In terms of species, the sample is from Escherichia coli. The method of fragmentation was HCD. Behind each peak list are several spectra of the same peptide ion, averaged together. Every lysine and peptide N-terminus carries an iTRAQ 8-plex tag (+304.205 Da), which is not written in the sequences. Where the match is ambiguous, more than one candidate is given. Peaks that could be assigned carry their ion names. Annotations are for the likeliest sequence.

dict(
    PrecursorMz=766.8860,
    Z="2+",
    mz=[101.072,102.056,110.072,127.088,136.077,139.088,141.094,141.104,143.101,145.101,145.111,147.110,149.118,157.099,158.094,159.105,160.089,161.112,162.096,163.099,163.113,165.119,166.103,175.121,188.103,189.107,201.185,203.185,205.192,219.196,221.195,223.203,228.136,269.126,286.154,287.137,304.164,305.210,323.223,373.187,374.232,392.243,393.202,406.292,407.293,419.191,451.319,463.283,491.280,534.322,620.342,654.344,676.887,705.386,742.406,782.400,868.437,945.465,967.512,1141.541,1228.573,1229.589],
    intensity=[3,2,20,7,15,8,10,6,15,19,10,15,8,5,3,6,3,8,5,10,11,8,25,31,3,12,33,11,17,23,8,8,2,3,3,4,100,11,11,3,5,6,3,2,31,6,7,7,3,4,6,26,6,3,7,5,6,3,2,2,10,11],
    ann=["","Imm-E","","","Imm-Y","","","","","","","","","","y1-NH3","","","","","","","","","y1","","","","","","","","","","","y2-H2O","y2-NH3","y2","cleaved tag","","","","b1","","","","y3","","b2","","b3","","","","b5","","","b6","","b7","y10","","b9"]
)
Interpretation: SAAGNYVFN[Deamidated]ER
Estimated confidence: 99%
Mods: deamidation on N9; Molecular formula: C60[13C]7H101N18[15N]O22; Calculated monoisotopic mass: 1531.7574 Da; Protein's organism: Escherichia coli; Order not fixed by the main ion series: G4-N5